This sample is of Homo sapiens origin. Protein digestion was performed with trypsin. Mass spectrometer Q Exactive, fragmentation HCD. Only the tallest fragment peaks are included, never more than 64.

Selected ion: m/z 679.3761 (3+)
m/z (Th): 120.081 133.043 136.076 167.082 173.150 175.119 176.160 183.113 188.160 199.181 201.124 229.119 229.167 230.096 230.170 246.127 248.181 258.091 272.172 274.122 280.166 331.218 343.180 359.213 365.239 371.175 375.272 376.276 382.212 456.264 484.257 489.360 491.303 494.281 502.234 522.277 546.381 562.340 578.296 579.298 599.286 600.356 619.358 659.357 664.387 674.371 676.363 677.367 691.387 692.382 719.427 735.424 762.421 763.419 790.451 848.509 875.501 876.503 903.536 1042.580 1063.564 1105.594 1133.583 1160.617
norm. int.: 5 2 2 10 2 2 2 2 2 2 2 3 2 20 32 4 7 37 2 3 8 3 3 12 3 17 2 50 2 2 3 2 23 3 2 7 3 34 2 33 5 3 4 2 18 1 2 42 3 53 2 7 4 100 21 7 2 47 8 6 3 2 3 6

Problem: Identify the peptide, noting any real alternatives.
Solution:
1) (tmt)-EYGIALPC(cam)LLDADK(tmt) (99%)

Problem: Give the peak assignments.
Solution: imm C(cam) at 133.043, imm Y at 136.076, internal-LD-CO at 201.124, internal-LD at 229.119, internal-PC(cam)-CO at 230.096, whole tag at 230.170, internal-C(cam)L-CO at 246.127, internal-PC(cam) at 258.091, internal-C(cam)L at 274.122, a1+ at 331.218, b1+ at 359.213, internal-LPC(cam) at 371.175, y1+ at 376.276, internal-LPC(cam)L at 484.257, y2+ at 491.303, a2+ at 494.281, internal-C(cam)LLD at 502.234, b2+ at 522.277, y3+ at 562.340, b3+ at 579.298, internal-PC(cam)LLD at 599.286, y4-H2O+ at 659.357, a4+ at 664.387, b4-H2O+ at 674.371, y4+ at 677.367, b4+ at 692.382, a5+ at 735.424, b5+ at 763.419, y5+ at 790.451, a6+ at 848.509, b6+ at 876.503, y6+ at 903.536, y7+ at 1063.564, a8+ at 1105.594, b8+ at 1133.583, y8+ at 1160.617

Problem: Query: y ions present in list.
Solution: y1, y2, y3, y4, y5, y6, y7 and y8.

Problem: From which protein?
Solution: NEDD8 ultimate buster 1 (NUB1, Q9Y5A7), residues 251 to 264.